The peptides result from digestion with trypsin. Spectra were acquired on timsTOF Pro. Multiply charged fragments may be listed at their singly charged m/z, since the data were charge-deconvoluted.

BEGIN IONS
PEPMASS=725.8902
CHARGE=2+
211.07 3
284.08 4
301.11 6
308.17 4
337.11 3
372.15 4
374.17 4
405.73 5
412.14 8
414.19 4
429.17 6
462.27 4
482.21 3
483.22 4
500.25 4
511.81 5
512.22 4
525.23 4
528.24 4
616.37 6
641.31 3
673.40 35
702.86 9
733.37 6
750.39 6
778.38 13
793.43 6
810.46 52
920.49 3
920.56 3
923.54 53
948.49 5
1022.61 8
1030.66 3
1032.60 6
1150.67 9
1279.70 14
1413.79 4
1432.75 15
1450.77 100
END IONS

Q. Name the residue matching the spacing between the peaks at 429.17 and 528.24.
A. Here the gap is 99.07, a match for valine (V) with its residue mass of 99.07.

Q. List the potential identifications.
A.
1) GNEQVLHGLLNTR, probability 0.99

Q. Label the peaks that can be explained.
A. b3-NH3 = 284.08; b3 = 301.11; internal LHG = 308.17; y7++ = 405.73; b4-NH3 = 412.14; b4 = 429.17; y8++ = 462.27; y9++ = 511.81; b5 = 528.24; y5 = 616.37; y6 = 673.40; a7 = 750.39; b7 = 778.38; y7-NH3 = 793.43; y7 = 810.46; a9 = 920.49; y8 = 923.54; b9 = 948.49; y9 = 1022.61; y10 = 1150.67; y11 = 1279.70; prec = 1450.77

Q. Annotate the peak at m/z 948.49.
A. m/z 948.49: b9, the first 9 residues (GNEQVLHGL), charge 1+.

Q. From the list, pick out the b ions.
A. b3, b4, b5, b7 and b9.

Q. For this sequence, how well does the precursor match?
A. Error in ppm: -2.1 (calculated m/z 725.8917).

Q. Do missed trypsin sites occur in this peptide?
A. There are none.